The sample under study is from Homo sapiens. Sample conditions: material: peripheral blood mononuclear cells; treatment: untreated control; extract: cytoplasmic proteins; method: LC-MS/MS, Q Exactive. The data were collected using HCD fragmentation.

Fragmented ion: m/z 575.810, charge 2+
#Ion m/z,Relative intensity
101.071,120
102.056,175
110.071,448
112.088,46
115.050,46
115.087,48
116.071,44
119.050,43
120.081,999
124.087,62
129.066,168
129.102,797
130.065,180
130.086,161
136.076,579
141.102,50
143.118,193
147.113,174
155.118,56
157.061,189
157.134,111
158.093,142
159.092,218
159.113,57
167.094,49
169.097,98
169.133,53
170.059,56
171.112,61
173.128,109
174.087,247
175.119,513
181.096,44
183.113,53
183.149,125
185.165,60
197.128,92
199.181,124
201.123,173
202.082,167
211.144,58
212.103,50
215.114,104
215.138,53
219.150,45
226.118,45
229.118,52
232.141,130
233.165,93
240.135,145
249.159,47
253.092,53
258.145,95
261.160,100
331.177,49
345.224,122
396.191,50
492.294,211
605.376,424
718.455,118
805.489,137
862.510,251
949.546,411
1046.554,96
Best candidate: NSSGSILFLGR
Assignment confidence: high, 90%
PTMs: none; Calculated monoisotopic mass: 1149.6142 Da; Source protein: Leukocyte elastase inhibitor (SERPINB1, P30740); Residues: 365-375; Organism: Homo sapiens; Neutral mass: 1149.605 Da
Fragment assignments:
112.088  R-NH3 immonium
120.081  F immonium
158.093  y1-NH3
174.087  a2
175.119  y1
202.082  b2
215.114  y2-NH3
232.141  y2
240.135  GSI-H2O internal
258.145  GSI internal
345.224  y3
492.294  y4
605.376  y5
718.455  y6
805.489  y7
862.510  y8
949.546  y9